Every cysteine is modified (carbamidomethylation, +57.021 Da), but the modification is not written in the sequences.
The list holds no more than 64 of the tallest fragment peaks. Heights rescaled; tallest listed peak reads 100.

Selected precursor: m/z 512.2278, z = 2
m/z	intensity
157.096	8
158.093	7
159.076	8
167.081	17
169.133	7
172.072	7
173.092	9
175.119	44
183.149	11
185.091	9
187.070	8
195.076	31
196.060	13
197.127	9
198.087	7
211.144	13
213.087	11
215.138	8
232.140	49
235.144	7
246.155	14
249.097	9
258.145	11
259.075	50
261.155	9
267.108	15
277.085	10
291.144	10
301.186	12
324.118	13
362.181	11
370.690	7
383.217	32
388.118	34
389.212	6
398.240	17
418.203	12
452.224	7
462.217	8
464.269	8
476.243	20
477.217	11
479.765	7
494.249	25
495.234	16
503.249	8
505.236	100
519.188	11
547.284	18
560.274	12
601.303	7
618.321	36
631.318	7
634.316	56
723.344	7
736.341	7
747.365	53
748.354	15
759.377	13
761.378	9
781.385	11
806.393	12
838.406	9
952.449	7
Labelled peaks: 158.093: y1-NH3 | 175.119: y1 | 213.087: b2-CH4SO | 232.140: y2 | 259.075: b2-H2O | 277.085: b2 | 388.118: b3-H2O | 418.203: y4 | 505.236: y5 | 618.321: y6 | 747.365: y7
Suggested sequence: EM[+15.9949]EISADGR
Confidence: probable
Lower-ranked matches: -
PTMs: oxidation on M2 | Formula: C39H66N12O18S | Precursor error: +7.0 ppm | Intensity explained: 39% | Cleavages seen: 6 of 8 | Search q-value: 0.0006 | Neutral mass: 1022.441 Da
Looks chimeric with: AGGGFSASGAGGK/2 at m/z 512.25, with 261.155: y3 | 389.212: y5 | 547.284: y7 | 634.316: y8 | 781.385: y9 | 838.406: y10 | 952.449: y12

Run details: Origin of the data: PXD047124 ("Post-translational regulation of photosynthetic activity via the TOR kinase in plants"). The sample material stems from Nicotiana benthamiana. Experimental condition: material: leaf; treatment: biotin labelling; extract: streptavidin enrichment of biotinylated proteins. Proteins were digested with trypsin. Note that the data were acquired on Q Exactive with HCD fragmentation.